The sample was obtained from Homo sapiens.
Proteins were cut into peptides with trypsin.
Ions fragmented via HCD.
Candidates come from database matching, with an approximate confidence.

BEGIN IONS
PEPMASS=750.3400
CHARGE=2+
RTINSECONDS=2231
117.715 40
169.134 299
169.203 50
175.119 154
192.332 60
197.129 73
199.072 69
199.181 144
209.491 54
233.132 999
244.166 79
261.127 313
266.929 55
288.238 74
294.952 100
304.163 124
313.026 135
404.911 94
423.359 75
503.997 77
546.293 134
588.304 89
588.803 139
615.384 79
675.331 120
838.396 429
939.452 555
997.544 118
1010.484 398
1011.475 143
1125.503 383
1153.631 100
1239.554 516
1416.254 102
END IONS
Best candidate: M(+15.99)LNDATYELEER - firm, 99%
Modified residues: oxidation on M1
Calculated monoisotopic mass: 1498.6610 Da
Precursor mass error: +3.0 ppm
Source protein: Protein FAM167A (FAM167A, Q96KS9)
Location: 163-174
Species: Homo sapiens
Neutral mass: 1498.665 Da
Order not shown by the fragments: M1-L2, L9-E10
Annotation: 233.132: a2; 939.452: y7; 1239.554: y10; 838.396: y6; 1010.484: y8; 1125.503: y9; 261.127: b2; 175.119: y1; 546.293: y4; 304.163: y2; 675.331: y5; 197.129: b2-CH4SO